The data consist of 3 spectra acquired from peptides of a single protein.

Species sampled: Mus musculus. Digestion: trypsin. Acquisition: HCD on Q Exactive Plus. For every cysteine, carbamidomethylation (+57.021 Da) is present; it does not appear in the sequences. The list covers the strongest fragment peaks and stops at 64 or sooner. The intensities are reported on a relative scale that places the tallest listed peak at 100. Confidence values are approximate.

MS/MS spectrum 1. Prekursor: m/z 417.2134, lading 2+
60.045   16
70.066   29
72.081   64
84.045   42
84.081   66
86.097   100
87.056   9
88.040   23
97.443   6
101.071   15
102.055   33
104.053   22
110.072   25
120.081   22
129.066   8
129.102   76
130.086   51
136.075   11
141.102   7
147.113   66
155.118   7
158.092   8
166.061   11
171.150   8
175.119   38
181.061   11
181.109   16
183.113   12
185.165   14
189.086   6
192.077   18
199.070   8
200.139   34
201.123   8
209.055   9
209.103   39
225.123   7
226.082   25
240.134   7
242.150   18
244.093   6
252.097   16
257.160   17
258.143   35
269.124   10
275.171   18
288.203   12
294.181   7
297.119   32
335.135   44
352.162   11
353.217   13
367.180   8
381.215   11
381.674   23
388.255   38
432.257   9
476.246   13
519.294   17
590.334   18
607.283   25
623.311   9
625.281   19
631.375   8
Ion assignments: 147.113 = y1 +K; 275.171 = y2 +Q; 388.255 = y3 +L; 519.294 = y4 +M; 590.334 = y5 +A; 244.093 = b2 +EN; 129.102 = y1-H2O; 130.086 = y1-NH3; 257.160 = y2-H2O; 258.143 = y2-NH3; 226.082 = b2-H2O; 297.119 = b3-H2O; 102.055 = a1; 84.045 = imm E-H2O; 84.081 = imm K-NH3; 86.097 = imm L/I; 87.056 = imm N; 101.071 = imm Q; 104.053 = imm M
Matches: {"ENAMLQK": 0.99}

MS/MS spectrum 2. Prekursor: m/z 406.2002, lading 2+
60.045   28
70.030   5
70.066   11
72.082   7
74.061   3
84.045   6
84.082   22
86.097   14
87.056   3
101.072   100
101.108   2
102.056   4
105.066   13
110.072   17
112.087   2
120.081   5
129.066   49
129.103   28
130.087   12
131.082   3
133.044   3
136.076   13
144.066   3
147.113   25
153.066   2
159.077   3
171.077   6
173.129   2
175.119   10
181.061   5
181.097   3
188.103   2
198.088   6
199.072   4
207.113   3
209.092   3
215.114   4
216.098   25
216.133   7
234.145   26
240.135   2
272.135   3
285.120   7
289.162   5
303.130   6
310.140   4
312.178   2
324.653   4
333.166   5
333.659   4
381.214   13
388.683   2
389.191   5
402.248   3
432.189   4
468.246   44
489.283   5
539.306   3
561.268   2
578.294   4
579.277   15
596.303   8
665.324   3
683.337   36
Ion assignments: 147.113 = y1 +K; 234.145 = y2 +S; 381.214 = y3 +F; 468.246 = y4 +S; 596.303 = y5 +Q; 683.337 = y6 +S; 129.066 = b2 +GA; 216.098 = b3 +S; 129.103 = y1-H2O; 130.087 = y1-NH3; 216.133 = y2-H2O; 578.294 = y5-H2O; 579.277 = y5-NH3; 665.324 = y6-H2O; 333.166 = y6-H2O++; 333.659 = y6-NH3++; 198.088 = b3-H2O; 101.072 = a2; 188.103 = a3; 131.082 = int. AS-CO; 159.077 = int. AS; 285.120 = int. SQS-H2O; 303.130 = int. SQS; 60.045 = imm S; 84.045 = imm Q-NH3; 84.082 = imm K-NH3; 101.108 = imm K; 120.081 = imm F
Matches: {"GASQSFSK": 0.99}

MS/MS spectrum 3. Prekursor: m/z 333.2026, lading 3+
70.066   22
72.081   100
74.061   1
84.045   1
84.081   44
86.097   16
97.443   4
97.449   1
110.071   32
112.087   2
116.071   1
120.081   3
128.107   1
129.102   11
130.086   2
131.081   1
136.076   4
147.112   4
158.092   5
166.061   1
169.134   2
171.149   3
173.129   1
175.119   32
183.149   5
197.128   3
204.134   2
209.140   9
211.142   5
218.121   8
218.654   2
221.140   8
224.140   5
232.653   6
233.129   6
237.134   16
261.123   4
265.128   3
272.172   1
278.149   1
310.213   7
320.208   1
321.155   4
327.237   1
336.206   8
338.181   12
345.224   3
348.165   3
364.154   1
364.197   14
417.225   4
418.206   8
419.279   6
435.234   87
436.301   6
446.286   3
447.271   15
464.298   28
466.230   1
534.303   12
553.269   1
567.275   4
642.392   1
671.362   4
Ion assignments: 175.119 = y1 +R; 338.181 = y2 +Y; 435.234 = y3 +P; 218.121 = y3++; 534.303 = y4 +V; 671.362 = y5 +H; 327.237 = b3 +KVV; 464.298 = b4 +H; 232.653 = b4++; 158.092 = y1-NH3; 321.155 = y2-NH3; 417.225 = y3-H2O; 418.206 = y3-NH3; 211.142 = b2-NH3; 310.213 = b3-NH3; 446.286 = b4-H2O; 447.271 = b4-NH3; 224.140 = b4-NH3++; 436.301 = a4; 169.134 = int. VP-CO; 197.128 = int. VP; 209.140 = int. VH-CO; 233.129 = int. PY-CO; 237.134 = int. VH; 261.123 = int. PY; 336.206 = int. VVH; 70.066 = imm P; 72.081 = imm V; 84.081 = imm K-NH3; 110.071 = imm H; 112.087 = imm R-NH3; 136.076 = imm Y
Matches: {"KVVHVPYR": 0.99}

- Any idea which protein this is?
  Kinesin-like protein KIF21B (Kif21b, Q9QXL1).